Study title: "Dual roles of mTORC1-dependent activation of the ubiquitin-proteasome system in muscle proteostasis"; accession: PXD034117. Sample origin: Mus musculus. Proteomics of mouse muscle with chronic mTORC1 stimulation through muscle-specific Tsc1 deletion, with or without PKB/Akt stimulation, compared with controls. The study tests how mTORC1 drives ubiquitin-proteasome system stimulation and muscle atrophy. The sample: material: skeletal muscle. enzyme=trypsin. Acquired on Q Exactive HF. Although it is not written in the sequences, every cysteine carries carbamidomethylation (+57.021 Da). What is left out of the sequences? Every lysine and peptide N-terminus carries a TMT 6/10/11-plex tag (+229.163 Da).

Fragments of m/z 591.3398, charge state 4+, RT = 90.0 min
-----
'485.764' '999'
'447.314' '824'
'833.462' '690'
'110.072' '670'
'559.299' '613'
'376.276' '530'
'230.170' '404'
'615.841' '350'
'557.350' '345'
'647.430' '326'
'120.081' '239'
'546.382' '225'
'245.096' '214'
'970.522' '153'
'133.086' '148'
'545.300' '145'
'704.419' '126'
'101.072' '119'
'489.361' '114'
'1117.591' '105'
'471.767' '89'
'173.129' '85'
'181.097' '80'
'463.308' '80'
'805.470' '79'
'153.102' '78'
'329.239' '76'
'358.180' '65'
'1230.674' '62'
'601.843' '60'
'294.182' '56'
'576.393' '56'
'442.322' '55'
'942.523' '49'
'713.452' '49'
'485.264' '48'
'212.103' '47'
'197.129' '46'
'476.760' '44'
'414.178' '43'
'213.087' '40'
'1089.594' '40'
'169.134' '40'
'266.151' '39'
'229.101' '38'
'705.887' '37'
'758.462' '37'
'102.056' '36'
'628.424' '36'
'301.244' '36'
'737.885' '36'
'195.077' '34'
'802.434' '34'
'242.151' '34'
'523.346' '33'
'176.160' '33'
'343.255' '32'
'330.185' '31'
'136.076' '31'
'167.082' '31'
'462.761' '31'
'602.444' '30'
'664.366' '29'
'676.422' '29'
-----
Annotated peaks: {"b6++": 485.764, "y2": 447.314, "b5": 833.462, "imm. H": 110.072, "b7++": 559.299, "y1": 376.276, "tag ion": 230.170, "b8++": 615.841, "b3": 557.350, "y4": 647.430, "imm. F": 120.081, "y3": 546.382, "int(PM(ox))": 245.096, "b6": 970.522, "b4": 704.419, "imm. Q": 101.072, "b7": 1117.591, "a5": 805.470, "b1": 329.239, "int(LPM(ox))": 358.180, "b8": 1230.674, "b2": 442.322, "a6": 942.523, "b6-H2O++": 476.760, "int(FEH)": 414.178, "a7": 1089.594, "y5-NH3": 758.462, "imm. E": 102.056, "a1": 301.244, "b10++": 737.885, "int(LQ)": 242.151, "b9++": 664.366, "a4": 676.422}
Top hit: VLDFEHFLPM(ox)LQTVAK
Confidence: confident, 99%
Chemical formula: C105[13C]8H178N22[15N]2O28S; Precursor mass error: +5.4 ppm; Share of listed intensity explained: 82%; Bonds covered: 14 of 15; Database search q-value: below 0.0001; Taxon: Mus musculus; Residues the ladder does not order: L11-Q12